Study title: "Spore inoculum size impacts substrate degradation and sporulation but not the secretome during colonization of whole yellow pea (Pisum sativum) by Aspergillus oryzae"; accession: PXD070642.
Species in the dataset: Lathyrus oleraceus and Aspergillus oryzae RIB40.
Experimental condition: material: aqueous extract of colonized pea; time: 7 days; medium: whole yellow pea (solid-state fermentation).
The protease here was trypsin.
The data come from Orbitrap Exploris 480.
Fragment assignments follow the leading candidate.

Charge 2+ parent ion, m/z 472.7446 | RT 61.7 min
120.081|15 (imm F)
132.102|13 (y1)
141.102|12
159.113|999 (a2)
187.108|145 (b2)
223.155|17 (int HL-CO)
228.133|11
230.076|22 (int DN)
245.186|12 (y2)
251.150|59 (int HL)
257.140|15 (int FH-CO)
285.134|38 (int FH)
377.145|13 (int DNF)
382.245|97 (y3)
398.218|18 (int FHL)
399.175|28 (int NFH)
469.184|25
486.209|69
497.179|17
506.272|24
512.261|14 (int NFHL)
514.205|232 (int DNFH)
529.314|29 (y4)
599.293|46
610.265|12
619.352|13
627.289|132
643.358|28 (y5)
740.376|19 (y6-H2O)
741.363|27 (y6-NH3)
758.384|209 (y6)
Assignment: SVDNFHLL [near certain, 99%]
Elemental formula: C43H65N11O13
Calculated mass: 943.4763 Da
Precursor mass error: -1.8 ppm
Intensity explained: 85%
Bonds covered: 6 of 7
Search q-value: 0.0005
Protein match: Carboxypeptidase (AO090012000706, Q2UC77)
Measured neutral mass: 943.475 Da
Cleavage: one end was not made by the enzyme
Residues the ladder does not order: S1-V2